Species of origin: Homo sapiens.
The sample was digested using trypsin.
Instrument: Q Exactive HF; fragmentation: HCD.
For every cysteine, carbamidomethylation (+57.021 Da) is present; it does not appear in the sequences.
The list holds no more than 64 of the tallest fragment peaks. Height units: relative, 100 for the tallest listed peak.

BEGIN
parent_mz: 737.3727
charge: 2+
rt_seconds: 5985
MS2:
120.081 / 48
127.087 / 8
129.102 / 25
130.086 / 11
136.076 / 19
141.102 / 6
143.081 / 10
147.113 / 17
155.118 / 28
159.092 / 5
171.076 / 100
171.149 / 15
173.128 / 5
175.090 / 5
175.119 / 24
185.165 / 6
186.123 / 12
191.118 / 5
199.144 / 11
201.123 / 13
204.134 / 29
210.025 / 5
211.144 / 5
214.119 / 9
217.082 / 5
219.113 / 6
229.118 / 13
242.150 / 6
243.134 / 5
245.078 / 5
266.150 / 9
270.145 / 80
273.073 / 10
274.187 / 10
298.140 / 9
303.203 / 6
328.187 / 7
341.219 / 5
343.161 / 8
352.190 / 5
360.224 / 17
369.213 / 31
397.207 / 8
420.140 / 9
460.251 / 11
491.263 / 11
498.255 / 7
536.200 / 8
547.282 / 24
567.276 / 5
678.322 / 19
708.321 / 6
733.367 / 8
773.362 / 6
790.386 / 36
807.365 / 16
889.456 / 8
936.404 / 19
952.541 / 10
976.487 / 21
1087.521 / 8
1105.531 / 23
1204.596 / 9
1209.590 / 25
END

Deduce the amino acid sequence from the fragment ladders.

Precursor neutral mass is 1472.731 Da (m/z 737.3727, charge state 2+).

y series, read from the C-terminus, beginning at water plus a proton (19.018):
y1 147.113: +128.095 = K
y2 204.134: +57.021 = G
y3 303.203: +99.069 = V
y4 360.224: +57.021 = G
y5 491.263: +131.039 = M
y7 733.367: +242.104 = a mass that would fit N + Q
y8 790.386: +57.019 = G
y9 889.456: +99.070 = V
y10 976.487: +87.031 = S
y11 1105.531: +129.044 = E
y12 1204.596: +99.065 = V
From the last y ion to the intact peptide (MH+): 269.14 = an unread stretch

Reading from the N-terminal end, the b series starts at a proton (1.007):
b1 171.076: +170.069 = Q with the terminal +42.01
b2 270.145: +99.069 = V
b3 369.213: +99.068 = V
b4 498.255: +129.042 = E

Partial sequence: (ac)-QVVESVG[242.104 Da]MGVGK.

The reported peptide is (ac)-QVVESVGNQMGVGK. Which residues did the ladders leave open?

242.104: NQ, 242.102 by calculation
The whole peptide comes to 1472.729 Da, against 1472.731 measured.

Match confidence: 0.90
Fragment assignments:
mz,ion
129.10,y_1-H2O
130.09,y_1-NH3
143.08,a_1
147.11,y_1
171.08,b_1
171.15,internal-VV-CO
186.12,y_2-H2O
199.14,internal-VV
201.12,internal-VE-CO
204.13,y_2
214.12,internal-GVG
217.08,internal-ES
229.12,internal-VE
242.15,a_2
270.15,b_2
303.20,y_3
328.19,internal-VVE
341.22,a_3
352.19,b_3-NH3
360.22,y_4
369.21,b_3
491.26,y_5
498.26,b_4
567.28,b_5-H2O
733.37,y_7
773.36,y_8-NH3
790.39,y_8
889.46,y_9
976.49,y_10
1087.52,y_11-H2O
1105.53,y_11
1204.60,y_12